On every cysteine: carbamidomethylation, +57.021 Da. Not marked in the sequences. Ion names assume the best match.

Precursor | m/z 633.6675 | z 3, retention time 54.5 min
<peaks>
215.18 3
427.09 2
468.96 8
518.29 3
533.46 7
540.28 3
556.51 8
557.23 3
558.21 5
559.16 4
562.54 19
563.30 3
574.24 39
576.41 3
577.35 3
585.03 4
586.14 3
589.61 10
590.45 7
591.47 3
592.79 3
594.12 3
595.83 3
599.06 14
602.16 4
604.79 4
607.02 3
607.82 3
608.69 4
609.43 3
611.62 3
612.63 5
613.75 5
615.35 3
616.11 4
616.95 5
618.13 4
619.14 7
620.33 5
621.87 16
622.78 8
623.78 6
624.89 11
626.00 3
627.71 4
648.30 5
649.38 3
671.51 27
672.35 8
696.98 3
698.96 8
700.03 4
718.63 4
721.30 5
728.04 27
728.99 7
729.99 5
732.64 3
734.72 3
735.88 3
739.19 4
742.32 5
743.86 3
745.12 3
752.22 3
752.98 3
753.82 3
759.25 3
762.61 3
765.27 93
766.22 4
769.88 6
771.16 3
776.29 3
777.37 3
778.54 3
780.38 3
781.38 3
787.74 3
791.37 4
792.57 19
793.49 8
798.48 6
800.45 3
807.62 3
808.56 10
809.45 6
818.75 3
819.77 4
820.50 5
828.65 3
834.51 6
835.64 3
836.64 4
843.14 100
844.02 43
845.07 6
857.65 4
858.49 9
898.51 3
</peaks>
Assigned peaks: 765.27 (y7) | 671.51 (y12++) | 728.04 (y13++) | 792.57 (y14++) | 843.14 (y15++) | 562.54 (y15+++) | 215.18 (b2) | 558.21 (b5) | 721.30 (b6) | 589.61 (y11++ or y16-H2O+++) | 766.22 (y7 iso1)
Candidate: DVTELYLEGNHLTAVPK
Confidence: firm, 99%
Calculated mass: 1897.9785 Da; Mass error: +1.1 ppm; Intensity explained: 39%; Cleavages seen: 6 of 16; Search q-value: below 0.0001; Protein: Slit homolog 3 protein (Slit3, Q9WVB4); Protein positions: 753-769; Protein's organism: Mus musculus; Residues whose order the peaks leave open: D1-V2, L7-N10, H11-K17

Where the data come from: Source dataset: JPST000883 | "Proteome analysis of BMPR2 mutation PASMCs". Organism(s): Mus musculus. Sample details: material: pulmonary artery smooth muscle cells; treatment: hypoxia. Protease for the digest: trypsin. The measurements were made on Orbitrap Fusion ETD. MS2 resolution: low (0.5 m/z tolerance).